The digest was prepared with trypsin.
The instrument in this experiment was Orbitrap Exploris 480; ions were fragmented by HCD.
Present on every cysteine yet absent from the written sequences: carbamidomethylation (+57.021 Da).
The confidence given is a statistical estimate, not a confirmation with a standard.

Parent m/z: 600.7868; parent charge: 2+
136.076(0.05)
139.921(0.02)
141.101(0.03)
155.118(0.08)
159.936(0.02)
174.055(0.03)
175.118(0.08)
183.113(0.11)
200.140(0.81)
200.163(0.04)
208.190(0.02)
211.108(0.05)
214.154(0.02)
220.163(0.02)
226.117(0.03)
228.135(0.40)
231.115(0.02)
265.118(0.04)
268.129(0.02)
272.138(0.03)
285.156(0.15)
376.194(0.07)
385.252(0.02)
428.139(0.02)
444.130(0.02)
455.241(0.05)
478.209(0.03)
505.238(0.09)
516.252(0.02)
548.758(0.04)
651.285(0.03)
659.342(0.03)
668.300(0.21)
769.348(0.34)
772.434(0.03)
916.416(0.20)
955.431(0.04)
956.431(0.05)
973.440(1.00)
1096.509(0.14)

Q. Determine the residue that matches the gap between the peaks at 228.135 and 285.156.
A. They sit 57.021 apart, and that matches glycine (G) (residue mass 57.021).

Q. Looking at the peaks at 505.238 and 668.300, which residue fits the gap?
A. The spacing of 163.062 matches tyrosine (Y), whose residue mass is 163.063.

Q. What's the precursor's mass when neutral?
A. Using (m/z − 1.00728) × 2, the mass is 1199.559 Da.

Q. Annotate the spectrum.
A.
175.12	y1 +R
376.19	y3 +SN
505.24	y4 +E
668.30	y5 +Y
769.35	y6 +T
916.42	y7 +F
973.44	y8 +G
228.14	b2 +NL
285.16	b3 +G
272.14	y2-NH3
955.43	y8-H2O
211.11	b2-NH3
268.13	b3-NH3
200.14	a2
265.12	internal TY
136.08	Y immonium
956.43	y8-H2O iso1

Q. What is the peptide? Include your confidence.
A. NLGFTYESNR
P(correct): 0.99

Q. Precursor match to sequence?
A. Calculation gives m/z 600.7858, hence an error of +1.6 ppm.

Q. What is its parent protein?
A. Metalloendopeptidase (BV898_06078, A0A1W0WXB7, Hypsibius exemplaris), residues 167 to 176.

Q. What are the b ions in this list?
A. b2 and b3.

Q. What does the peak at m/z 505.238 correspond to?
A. That peak, m/z 505.238, is y4: the last 4 residues (ESNR), charge 1+.